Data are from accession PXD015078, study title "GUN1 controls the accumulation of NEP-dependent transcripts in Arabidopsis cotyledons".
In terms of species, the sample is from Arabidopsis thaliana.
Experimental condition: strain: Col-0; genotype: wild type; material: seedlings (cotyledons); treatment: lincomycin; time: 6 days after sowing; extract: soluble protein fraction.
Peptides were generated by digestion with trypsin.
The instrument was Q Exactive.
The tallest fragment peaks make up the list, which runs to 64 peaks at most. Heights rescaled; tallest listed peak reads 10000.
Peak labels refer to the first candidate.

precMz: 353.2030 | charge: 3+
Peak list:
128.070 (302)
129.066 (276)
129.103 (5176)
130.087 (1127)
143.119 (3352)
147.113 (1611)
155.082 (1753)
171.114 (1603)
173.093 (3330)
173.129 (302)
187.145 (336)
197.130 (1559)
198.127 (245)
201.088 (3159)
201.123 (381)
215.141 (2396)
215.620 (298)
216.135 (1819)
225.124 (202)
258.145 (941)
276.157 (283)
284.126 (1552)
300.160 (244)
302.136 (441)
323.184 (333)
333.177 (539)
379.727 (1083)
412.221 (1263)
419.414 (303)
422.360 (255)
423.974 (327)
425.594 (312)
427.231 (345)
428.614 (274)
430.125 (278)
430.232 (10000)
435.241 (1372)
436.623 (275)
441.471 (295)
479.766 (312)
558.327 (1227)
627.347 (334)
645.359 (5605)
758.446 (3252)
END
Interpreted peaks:
147.113: y1+
276.157: y2+
333.177: y3+
430.232: y4+
215.620: y4++
558.327: y5+
645.359: y6+
323.184: y6++
758.446: y7+
379.727: y7++
479.766: y9++
171.114: b2+
300.160: b3+
129.103: y1-H2O+
130.087: y1-NH3+
258.145: y2-H2O+
412.221: y4-H2O+
627.347: y6-H2O+
435.241: y8-H2O++
143.119: a2+
155.082: internal PG
173.093: internal AE-CO
173.129: internal IS-CO
198.127: internal SK-H2O
201.088: internal AE
201.123: internal IS
216.135: internal SK
284.126: internal PGE
Top hit: VAEISKPGEK, probability 99%
Monoisotopic mass: 1056.5815 Da; Error: +5.3 ppm; Bond coverage: 9 of 9; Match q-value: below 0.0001; Protein: Succinate dehydrogenase [ubiquinone] flavoprotein subunit 1, mitochondrial (SDH1-1, O82663); Residues: 461-470; Organism: Arabidopsis thaliana; Observed mass: 1056.587 Da; Order not shown by the fragments: none